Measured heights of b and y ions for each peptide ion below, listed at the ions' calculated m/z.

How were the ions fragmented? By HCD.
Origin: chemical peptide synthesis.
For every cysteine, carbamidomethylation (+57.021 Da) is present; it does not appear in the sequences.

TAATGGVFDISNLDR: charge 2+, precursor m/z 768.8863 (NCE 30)
173.092 (0.501) (b2)
175.119 (0.323) (y1)
244.129 (0.283) (b3)
345.177 (0.115) (b4)
459.220 (0.092) (b6)
604.305 (0.333) (y5)
717.389 (0.297) (y6)
832.416 (0.281) (y7)
979.484 (1.000) (y8)
1078.553 (0.139) (y9)
1135.574 (0.307) (y10)
1192.596 (0.530) (y11)
1293.643 (0.262) (y12)
1364.680 (0.153) (y13)

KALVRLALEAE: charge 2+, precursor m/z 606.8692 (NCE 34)
148.060 (1.000) (y1)
200.139 (0.170) (b2)
219.098 (0.925) (y2)
284.700 (0.016) (b5^2)
313.223 (0.090) (b3)
341.242 (0.025) (b6^2)
348.140 (0.063) (y3)
376.761 (0.204) (b7^2)
412.292 (0.093) (b4)
433.303 (0.260) (b8^2)
461.224 (0.032) (y4)
497.824 (0.681) (b9^2)
532.261 (0.007) (y5)
533.343 (0.427) (b10^2)
568.393 (0.114) (b5)
681.477 (0.067) (b6)
752.514 (0.253) (b7)
801.446 (0.148) (y7)
865.598 (0.311) (b8)
900.515 (0.235) (y8)
994.641 (0.546) (b9)
1013.599 (0.504) (y9)
1065.678 (0.141) (b10)
1084.636 (0.618) (y10)

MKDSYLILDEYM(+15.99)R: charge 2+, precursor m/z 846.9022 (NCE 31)
175.119 (0.159) (y1)
260.143 (0.449) (b2)
322.154 (0.046) (y2)
375.170 (0.459) (b3)
462.202 (0.166) (b4)
485.218 (0.148) (y3)
614.260 (0.364) (y4)
625.265 (0.280) (b5)
729.287 (0.448) (y5)
738.349 (0.409) (b6)
781.382 (0.256) (y12^2)
842.371 (1.000) (y6)
851.433 (0.361) (b7)
955.455 (0.772) (y7)
964.517 (0.121) (b8)
1068.539 (0.642) (y8)
1079.544 (0.067) (b9)
1208.587 (0.035) (b10)
1231.603 (0.215) (y9)
1318.635 (0.262) (y10)
1371.650 (0.016) (b11)
1433.662 (0.503) (y11)
1561.757 (0.024) (y12)

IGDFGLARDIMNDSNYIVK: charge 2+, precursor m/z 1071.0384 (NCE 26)
147.113 (0.099) (y1)
246.181 (0.260) (y2)
359.265 (0.138) (y3)
723.404 (0.349) (y6)
810.378 (0.278) (b15^2)
830.452 (0.038) (b8)
838.430 (0.022) (y7)
891.909 (0.766) (b16^2)
928.472 (1.000) (y16^2)
945.479 (0.090) (b9)
948.451 (0.293) (b17^2)
952.473 (0.030) (y8)
985.986 (0.082) (y17^2)
997.986 (0.266) (b18^2)
1058.563 (0.069) (b10)
1189.603 (0.084) (b11)
1196.598 (0.038) (y10)
1418.673 (0.263) (b13)
1895.896 (0.037) (b17)

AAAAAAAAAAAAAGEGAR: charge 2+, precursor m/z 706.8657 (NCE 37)
143.081 (0.302) (b2)
175.119 (1.000) (y1)
214.119 (0.646) (b3)
285.156 (0.670) (b4)
303.178 (0.238) (y3)
356.193 (0.805) (b5)
427.230 (0.499) (b6)
498.267 (0.294) (b7)
560.279 (0.155) (y6)
569.304 (0.167) (b8)
631.316 (0.223) (y7)
640.341 (0.119) (b9)
702.353 (0.332) (y8)
773.390 (0.482) (y9)
844.427 (0.501) (y10)
915.464 (0.540) (y11)
986.501 (0.492) (y12)
1057.538 (0.344) (y13)
1128.576 (0.332) (y14)

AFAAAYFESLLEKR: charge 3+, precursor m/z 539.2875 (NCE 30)
175.119 (0.084) (y1)
219.113 (0.449) (b2)
290.150 (0.172) (b3)
303.214 (0.108) (y2)
432.257 (0.063) (y3)
511.287 (0.200) (y8^2)
545.341 (0.074) (y4)
592.819 (0.316) (y9^2)
628.338 (0.393) (y10^2)
658.425 (0.083) (y5)
663.856 (0.432) (y11^2)
699.375 (1.000) (y12^2)
745.457 (0.189) (y6)
772.909 (0.092) (y13^2)
874.499 (0.282) (y7)
1021.568 (0.287) (y8)
1184.631 (0.057) (y9)

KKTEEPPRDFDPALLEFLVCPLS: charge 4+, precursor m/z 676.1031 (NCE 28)
106.050 (0.080) (y1)
129.102 (0.022) (b2^2)
219.134 (0.019) (y2)
257.197 (0.006) (b2)
316.187 (0.364) (y3)
448.558 (0.014) (b11^3)
476.217 (0.201) (y4)
480.909 (0.038) (b12^3)
504.588 (0.062) (b13^3)
541.285 (0.006) (b9^2)
542.282 (0.088) (b14^3)
575.286 (0.039) (y5)
579.977 (0.095) (b15^3)
616.330 (0.021) (b5)
622.991 (0.229) (b16^3)
672.014 (0.178) (b17^3)
672.333 (0.335) (b11^2)
688.370 (0.036) (y6)
709.709 (0.207) (b18^3)
720.859 (0.035) (b12^2)
742.732 (0.128) (b19^3)
756.378 (0.751) (b13^2)
796.075 (0.066) (b20^3)
812.920 (1.000) (b14^2)
828.426 (0.009) (b21^3)
835.438 (0.062) (y7)
866.121 (0.007) (b22^3)
869.462 (0.235) (b15^2)
933.983 (0.442) (b16^2)
946.485 (0.009) (y16^2)
964.481 (0.019) (y8)
1007.518 (0.250) (b17^2)
1043.537 (0.007) (y18^2)
1064.060 (0.109) (b18^2)
1113.594 (0.080) (b19^2)
1193.609 (0.010) (b20^2)

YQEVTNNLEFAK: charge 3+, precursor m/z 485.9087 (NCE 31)
147.113 (0.808) (y1)
183.113 (0.080) (y3^2)
218.150 (0.552) (y2)
292.129 (0.617) (b2)
365.218 (0.884) (y3)
421.172 (0.325) (b3)
494.261 (1.000) (y4)
520.240 (0.084) (b4)
607.345 (0.498) (y5)
621.288 (0.179) (b5)
721.388 (0.302) (y6)
735.331 (0.040) (b6)
835.431 (0.051) (y7)
849.374 (0.079) (b7)

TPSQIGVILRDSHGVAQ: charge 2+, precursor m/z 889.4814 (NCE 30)
147.076 (0.262) (y1)
199.108 (1.000) (b2)
218.114 (0.089) (y2)
286.140 (0.063) (b3)
374.203 (0.051) (y4)
414.198 (0.292) (b4)
527.282 (0.209) (b5)
584.304 (0.049) (b6)
598.294 (0.045) (y6)
683.372 (0.103) (b7)
702.883 (0.103) (b13^2)
731.394 (0.465) (b14^2)
780.928 (0.691) (b15^2)
790.431 (0.151) (y15^2)
796.456 (0.058) (b8)
816.447 (0.484) (b16^2)
838.958 (0.208) (y16^2)
869.422 (0.078) (y8)
982.506 (0.130) (y9)
1095.591 (0.203) (y10)
1180.668 (0.111) (b11)
1194.659 (0.049) (y11)
1251.680 (0.530) (y12)
1267.700 (0.060) (b12)
1364.765 (0.145) (y13)
1404.759 (0.076) (b13)

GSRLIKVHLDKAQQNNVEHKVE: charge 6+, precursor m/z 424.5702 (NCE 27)
145.061 (0.146) (b2)
148.060 (0.818) (y1)
151.085 (0.026) (b3^2)
247.129 (0.091) (y2)
256.645 (0.320) (y4^2)
264.169 (0.022) (b5^2)
297.856 (0.171) (b8^3)
301.162 (0.272) (b3)
321.166 (0.063) (y5^2)
366.184 (0.032) (y9^3)
370.701 (0.137) (y6^2)
373.893 (0.104) (b10^3)
375.224 (0.395) (y3)
377.750 (0.047) (b7^2)
414.246 (0.341) (b4)
416.591 (0.030) (b11^3)
427.722 (0.213) (y7^2)
446.280 (1.000) (b8^2)
475.248 (0.058) (y12^3)
482.956 (0.085) (b13^3)
484.743 (0.178) (y8^2)
502.822 (0.051) (b9^2)
512.283 (0.844) (y4)
513.590 (0.295) (y13^3)
525.642 (0.048) (b14^3)
548.773 (0.028) (y9^2)
551.285 (0.117) (y14^3)
560.335 (0.175) (b10^2)
563.657 (0.389) (b15^3)
596.971 (0.107) (y15^3)
601.671 (0.336) (b16^3)
629.994 (0.036) (y16^3)
641.325 (0.286) (y5)
648.321 (0.067) (y11^2)
655.425 (0.041) (b6)
740.394 (0.029) (y6)

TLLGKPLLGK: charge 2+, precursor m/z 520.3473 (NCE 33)
147.113 (0.056) (y1)
204.134 (0.165) (y2)
215.139 (0.627) (b2)
317.218 (0.092) (y3)
328.223 (0.052) (b3)
328.229 (0.052) (y6^2)
356.739 (0.028) (y7^2)
385.245 (0.009) (b4)
413.281 (0.354) (y8^2)
430.302 (0.018) (y4)
469.823 (0.126) (y9^2)
513.340 (0.012) (b5)
527.355 (0.592) (y5)
655.450 (0.077) (y6)
712.472 (0.673) (y7)
723.476 (0.019) (b7)
825.556 (1.000) (y8)
836.560 (0.024) (b8)
893.582 (0.015) (b9)
938.640 (0.014) (y9)

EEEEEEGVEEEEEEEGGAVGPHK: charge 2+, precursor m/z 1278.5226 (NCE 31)
259.092 (1.000) (b2)
284.172 (0.108) (y2)
381.224 (0.320) (y3)
388.135 (0.800) (b3)
438.246 (0.975) (y4)
517.178 (0.306) (b4)
537.314 (0.310) (y5)
608.352 (0.117) (y6)
646.220 (0.323) (b5)
665.373 (0.165) (y7)
722.394 (0.538) (y8)
775.263 (0.163) (b6)
832.284 (0.228) (b7)
851.437 (0.278) (y9)
891.395 (0.072) (y17^2)
931.353 (0.287) (b8)
980.480 (0.166) (y10)
1060.395 (0.101) (b9)
1109.522 (0.245) (y11)
1189.438 (0.067) (b10)
1238.565 (0.205) (y12)
1367.607 (0.278) (y13)
1496.650 (0.286) (y14)
1625.693 (0.383) (y15)
1781.782 (0.115) (y17)

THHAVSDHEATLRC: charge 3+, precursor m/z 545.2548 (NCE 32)
179.048 (0.070) (y1)
239.114 (0.876) (b2)
335.150 (0.041) (y2)
374.672 (0.034) (b7^2)
376.173 (0.168) (b3)
443.202 (0.137) (b8^2)
443.714 (0.346) (y7^2)
447.210 (0.051) (b4)
448.234 (0.070) (y3)
501.227 (0.045) (y8^2)
507.723 (0.132) (b9^2)
543.242 (0.038) (b10^2)
544.743 (0.260) (y9^2)
546.278 (0.040) (b5)
549.281 (0.217) (y4)
593.765 (0.012) (b11^2)
594.277 (0.135) (y10^2)
620.318 (0.625) (y5)
629.796 (0.419) (y11^2)
698.325 (1.000) (y12^2)
748.337 (0.143) (b7)
749.361 (0.454) (y6)
885.396 (0.012) (b8)
886.420 (0.136) (y7)
1001.447 (0.034) (y8)
1088.479 (0.135) (y9)
1187.547 (0.142) (y10)
1258.584 (0.052) (y11)

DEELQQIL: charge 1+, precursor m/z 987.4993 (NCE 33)
132.102 (0.098) (y1)
245.077 (0.522) (b2)
245.186 (0.086) (y2)
373.245 (0.041) (y3)
374.119 (1.000) (b3)
487.203 (0.523) (b4)
615.262 (0.304) (b5)
743.321 (0.298) (b6)
856.405 (0.096) (b7)